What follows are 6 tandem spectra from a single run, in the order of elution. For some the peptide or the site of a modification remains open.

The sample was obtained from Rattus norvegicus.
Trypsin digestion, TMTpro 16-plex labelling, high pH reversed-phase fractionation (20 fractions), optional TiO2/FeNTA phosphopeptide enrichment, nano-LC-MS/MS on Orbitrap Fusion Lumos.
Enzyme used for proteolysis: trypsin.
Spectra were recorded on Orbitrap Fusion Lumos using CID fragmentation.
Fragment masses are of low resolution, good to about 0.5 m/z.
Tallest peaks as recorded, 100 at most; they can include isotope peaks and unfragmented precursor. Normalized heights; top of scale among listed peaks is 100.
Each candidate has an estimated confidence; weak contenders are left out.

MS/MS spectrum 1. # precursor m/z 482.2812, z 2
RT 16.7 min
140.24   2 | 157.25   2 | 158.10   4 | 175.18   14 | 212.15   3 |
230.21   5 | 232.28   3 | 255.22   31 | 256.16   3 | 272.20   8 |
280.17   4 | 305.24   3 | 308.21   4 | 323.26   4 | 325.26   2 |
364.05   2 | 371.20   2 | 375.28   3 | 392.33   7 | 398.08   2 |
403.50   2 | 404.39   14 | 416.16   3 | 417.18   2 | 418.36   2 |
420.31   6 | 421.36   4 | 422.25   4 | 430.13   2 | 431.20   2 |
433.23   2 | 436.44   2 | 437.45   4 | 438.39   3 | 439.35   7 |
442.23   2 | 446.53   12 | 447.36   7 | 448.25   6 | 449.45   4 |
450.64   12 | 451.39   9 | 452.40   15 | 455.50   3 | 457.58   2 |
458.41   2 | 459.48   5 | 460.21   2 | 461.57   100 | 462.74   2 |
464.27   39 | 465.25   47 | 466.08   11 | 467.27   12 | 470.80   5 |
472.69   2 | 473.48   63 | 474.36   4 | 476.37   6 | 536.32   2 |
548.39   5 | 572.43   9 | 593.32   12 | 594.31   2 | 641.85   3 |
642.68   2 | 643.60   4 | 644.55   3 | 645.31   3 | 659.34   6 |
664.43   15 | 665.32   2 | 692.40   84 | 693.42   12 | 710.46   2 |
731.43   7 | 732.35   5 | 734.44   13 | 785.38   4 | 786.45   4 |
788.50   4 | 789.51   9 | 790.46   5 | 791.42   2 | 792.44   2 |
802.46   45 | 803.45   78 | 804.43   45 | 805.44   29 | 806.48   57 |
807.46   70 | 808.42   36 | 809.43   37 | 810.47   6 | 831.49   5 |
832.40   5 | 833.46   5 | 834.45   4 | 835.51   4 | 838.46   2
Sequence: [TMTpro]-SSGGVPR
Conf.: 0.80
Runners-up: something unlisted (0.20)
Ion assignments: 175.18 (y1), 272.20 (y2), 572.43 (y6), 392.33 (b1), 593.32 (b4), 692.40 (b5), 789.51 (b6), 158.10 (y1-NH3), 467.27 (y5-H2O), 451.39 (a2), 664.43 (a5), 473.48 (parent-H2O²⁺), 594.31 (b4 M+1), 693.42 (b5 M+1), 790.46 (b6 M+1)

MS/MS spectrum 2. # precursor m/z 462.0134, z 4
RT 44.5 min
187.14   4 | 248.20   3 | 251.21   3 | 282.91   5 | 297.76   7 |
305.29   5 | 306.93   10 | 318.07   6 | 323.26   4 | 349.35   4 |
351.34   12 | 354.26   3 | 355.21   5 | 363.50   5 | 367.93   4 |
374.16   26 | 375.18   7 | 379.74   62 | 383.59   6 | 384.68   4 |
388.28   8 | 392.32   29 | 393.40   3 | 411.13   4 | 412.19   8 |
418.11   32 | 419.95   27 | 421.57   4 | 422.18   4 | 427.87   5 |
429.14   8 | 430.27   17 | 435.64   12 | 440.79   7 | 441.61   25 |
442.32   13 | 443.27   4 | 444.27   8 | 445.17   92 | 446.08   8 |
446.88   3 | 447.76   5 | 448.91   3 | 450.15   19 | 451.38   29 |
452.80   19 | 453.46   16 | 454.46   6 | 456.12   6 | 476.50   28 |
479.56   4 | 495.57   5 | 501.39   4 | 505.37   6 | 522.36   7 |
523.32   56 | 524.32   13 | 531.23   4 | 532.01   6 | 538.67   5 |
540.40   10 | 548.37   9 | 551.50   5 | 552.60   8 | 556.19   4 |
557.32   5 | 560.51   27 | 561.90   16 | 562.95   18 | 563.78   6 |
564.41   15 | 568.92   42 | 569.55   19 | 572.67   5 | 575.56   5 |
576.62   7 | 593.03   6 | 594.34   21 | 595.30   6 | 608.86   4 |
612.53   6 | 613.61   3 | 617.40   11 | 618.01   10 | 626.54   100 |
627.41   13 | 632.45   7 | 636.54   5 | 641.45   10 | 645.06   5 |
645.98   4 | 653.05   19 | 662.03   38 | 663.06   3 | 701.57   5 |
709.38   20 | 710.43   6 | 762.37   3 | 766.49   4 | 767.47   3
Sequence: [TMTpro]-SMADGQLHHLK[TMTpro]
Conf.: 0.99
Ion assignments: 451.38 (y1), 564.41 (y2), 701.57 (y3), 351.34 (y3²⁺), 419.95 (y4²⁺), 476.50 (y5²⁺), 540.40 (y6²⁺), 568.92 (y7²⁺), 379.74 (y7³⁺), 626.54 (y8²⁺), 418.11 (y8³⁺), 662.03 (y9²⁺), 392.32 (b1), 523.32 (b2), 594.34 (b3), 709.38 (b4), 766.49 (b5), 641.45 (b9²⁺), 653.05 (y9-H2O²⁺), 393.40 (b1 M+1), 524.32 (b2 M+1), 595.30 (b3 M+1), 710.43 (b4 M+1)

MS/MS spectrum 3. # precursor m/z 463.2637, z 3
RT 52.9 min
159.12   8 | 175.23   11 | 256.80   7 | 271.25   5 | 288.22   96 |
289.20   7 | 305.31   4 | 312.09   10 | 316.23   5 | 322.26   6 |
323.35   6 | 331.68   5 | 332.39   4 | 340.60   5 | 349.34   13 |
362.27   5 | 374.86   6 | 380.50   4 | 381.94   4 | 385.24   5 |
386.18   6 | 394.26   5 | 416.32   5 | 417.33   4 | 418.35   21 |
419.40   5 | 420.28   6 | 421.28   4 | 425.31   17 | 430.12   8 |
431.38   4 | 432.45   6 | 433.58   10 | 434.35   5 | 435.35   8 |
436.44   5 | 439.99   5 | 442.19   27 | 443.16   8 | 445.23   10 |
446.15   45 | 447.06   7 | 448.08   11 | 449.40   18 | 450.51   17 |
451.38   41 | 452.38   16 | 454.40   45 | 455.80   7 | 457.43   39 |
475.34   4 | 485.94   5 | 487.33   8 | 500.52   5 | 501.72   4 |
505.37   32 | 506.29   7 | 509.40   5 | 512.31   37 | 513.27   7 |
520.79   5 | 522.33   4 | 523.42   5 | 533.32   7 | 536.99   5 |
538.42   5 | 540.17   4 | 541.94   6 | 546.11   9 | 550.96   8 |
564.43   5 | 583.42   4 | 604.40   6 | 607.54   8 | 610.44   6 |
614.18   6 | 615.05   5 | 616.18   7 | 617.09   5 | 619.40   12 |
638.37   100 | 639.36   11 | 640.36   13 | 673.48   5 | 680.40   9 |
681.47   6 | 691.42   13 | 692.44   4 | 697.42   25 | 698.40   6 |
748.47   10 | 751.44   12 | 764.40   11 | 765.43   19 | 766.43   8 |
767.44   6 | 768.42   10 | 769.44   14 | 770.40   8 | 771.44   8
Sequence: [TMTpro]-ISWGQSHLR
Conf.: 0.99
Ion assignments: 175.23 (y1), 288.22 (y2), 425.31 (y3), 512.31 (y4), 640.36 (y5), 697.42 (y6), 349.34 (y6²⁺), 442.19 (y7²⁺), 418.35 (b1), 505.37 (b2), 691.42 (b3), 748.47 (b4), 607.54 (b8²⁺), 680.40 (y6-NH3), 673.48 (b3-H2O), 457.43 (parent-H2O³⁺), 159.12 (immonium W), 419.40 (b1 M+1), 506.29 (b2 M+1), 513.27 (y4 M+1), 692.44 (b3 M+1), 698.40 (y6 M+1)

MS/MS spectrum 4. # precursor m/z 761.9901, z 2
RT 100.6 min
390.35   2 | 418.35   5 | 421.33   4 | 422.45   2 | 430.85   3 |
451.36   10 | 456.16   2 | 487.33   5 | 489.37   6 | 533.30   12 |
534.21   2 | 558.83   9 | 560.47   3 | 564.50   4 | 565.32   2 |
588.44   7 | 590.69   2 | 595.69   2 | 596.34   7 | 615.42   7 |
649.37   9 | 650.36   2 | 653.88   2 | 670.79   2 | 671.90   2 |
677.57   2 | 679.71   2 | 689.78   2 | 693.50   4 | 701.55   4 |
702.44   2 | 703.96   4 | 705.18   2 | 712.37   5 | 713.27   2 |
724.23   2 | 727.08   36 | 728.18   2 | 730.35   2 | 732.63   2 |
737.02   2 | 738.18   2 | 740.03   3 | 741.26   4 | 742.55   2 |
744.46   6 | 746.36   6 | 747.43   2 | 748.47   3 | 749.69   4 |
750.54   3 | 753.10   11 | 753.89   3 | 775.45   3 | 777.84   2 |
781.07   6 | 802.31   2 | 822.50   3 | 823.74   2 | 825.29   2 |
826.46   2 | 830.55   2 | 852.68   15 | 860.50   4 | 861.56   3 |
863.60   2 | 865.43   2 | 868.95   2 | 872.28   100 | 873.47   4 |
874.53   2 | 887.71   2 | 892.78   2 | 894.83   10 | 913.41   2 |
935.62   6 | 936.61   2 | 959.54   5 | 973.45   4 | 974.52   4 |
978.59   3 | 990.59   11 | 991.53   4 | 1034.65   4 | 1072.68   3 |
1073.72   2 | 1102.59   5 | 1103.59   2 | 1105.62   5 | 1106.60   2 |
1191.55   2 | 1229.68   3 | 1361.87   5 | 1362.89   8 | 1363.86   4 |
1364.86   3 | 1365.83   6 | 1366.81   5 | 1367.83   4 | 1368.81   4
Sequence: [TMTpro]-LAVLEEIK[TMTpro]
Conf.: 0.90
Ion assignments: 451.36 (y1), 564.50 (y2), 693.50 (y3), 822.50 (y4), 935.62 (y5), 1034.65 (y6), 1105.62 (y7), 418.35 (b1), 489.37 (b2), 588.44 (b3), 701.55 (b4), 959.54 (b6), 1072.68 (b7), 560.47 (a3), 753.10 (parent-H2O²⁺), 565.32 (y2 M+1), 702.44 (b4 M+1), 936.61 (y5 M+1), 1073.72 (b7 M+1), 1106.60 (y7 M+1)

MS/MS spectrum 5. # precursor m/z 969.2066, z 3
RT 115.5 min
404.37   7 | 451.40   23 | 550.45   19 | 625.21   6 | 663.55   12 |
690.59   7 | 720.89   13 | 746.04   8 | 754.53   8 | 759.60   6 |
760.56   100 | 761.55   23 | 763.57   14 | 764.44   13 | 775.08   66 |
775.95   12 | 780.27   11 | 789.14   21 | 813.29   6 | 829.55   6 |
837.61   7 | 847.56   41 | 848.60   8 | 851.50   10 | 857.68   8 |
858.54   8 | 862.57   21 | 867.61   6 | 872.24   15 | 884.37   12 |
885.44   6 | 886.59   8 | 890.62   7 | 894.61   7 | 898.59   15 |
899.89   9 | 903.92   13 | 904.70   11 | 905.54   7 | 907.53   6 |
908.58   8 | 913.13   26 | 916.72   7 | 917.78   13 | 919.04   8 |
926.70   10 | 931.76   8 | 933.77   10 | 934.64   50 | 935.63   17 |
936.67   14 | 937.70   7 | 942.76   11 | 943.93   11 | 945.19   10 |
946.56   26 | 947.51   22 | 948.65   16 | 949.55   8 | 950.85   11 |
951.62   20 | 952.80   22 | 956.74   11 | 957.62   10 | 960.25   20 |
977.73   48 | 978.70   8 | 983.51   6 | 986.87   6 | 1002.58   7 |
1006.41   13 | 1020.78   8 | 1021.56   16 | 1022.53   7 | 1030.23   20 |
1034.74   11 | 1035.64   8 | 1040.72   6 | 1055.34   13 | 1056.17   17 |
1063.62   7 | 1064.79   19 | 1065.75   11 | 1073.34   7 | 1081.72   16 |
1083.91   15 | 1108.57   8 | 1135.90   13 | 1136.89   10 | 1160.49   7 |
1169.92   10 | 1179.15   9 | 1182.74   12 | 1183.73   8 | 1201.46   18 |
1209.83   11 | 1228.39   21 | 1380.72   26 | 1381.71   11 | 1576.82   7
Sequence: [TMTpro]-VQMTSLGSTGNPVFTFSSPIVK[TMTpro]
Conf.: 0.99
Ion assignments: 451.40 (y1), 550.45 (y2), 663.55 (y3), 760.56 (y4), 847.56 (y5), 934.64 (y6), 1081.72 (y7), 1182.74 (y8), 763.57 (y11²⁺), 404.37 (b1), 851.50 (b5), 1021.56 (b7), 1108.57 (b8), 1380.72 (b11), 1576.82 (b13), 789.14 (b13²⁺), 862.57 (b14²⁺), 913.13 (b15²⁺), 1030.23 (b17²⁺), 1228.39 (b21²⁺), 829.55 (y5-H2O), 754.53 (y11-H2O²⁺), 890.62 (y14-H2O²⁺), 946.56 (b6-H2O), 977.73 (b16-H2O²⁺), 761.55 (y4 M+1), 848.60 (y5 M+1), 935.63 (y6 M+1), 1022.53 (b7 M+1), 1183.73 (y8 M+1), 1381.71 (b11 M+1)

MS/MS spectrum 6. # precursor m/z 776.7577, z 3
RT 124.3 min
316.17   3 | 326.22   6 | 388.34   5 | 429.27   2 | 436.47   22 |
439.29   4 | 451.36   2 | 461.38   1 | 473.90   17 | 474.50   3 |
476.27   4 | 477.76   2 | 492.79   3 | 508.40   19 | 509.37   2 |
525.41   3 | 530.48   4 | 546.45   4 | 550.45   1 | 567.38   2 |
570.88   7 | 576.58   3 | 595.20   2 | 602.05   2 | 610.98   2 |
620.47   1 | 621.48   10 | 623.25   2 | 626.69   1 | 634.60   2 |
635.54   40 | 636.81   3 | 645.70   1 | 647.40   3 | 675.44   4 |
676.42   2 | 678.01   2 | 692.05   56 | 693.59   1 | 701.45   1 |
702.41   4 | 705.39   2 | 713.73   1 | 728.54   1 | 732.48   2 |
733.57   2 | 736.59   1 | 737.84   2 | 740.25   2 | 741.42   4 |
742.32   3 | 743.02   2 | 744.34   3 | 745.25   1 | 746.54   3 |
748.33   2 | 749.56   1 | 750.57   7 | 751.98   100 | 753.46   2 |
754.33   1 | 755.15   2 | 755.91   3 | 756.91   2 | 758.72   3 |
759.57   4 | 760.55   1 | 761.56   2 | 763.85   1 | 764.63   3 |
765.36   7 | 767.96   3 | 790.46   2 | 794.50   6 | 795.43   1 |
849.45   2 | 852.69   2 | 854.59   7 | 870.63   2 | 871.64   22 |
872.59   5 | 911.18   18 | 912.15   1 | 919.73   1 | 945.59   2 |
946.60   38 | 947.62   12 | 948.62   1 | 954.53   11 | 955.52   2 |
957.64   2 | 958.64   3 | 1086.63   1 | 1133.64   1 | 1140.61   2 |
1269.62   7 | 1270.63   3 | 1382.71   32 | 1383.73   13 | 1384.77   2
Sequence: [TMTpro]-DNLFC[Carbamidomethyl]WEIPVEIK[TMTpro]G
Conf.: 0.99
Ion assignments: 508.40 (y2), 621.48 (y3), 750.57 (y4), 946.60 (y6), 473.90 (y6²⁺), 530.48 (y7²⁺), 767.96 (y10²⁺), 647.40 (b3), 794.50 (b4), 954.53 (b5), 1140.61 (b6), 1269.62 (b7), 635.54 (b7²⁺), 1382.71 (b8), 692.05 (b8²⁺), 854.59 (b11²⁺), 911.18 (b12²⁺), 733.57 (y4-NH3), 509.37 (y2 M+1), 795.43 (b4 M+1), 947.62 (y6 M+1), 955.52 (b5 M+1), 1270.63 (b7 M+1), 1383.73 (b8 M+1)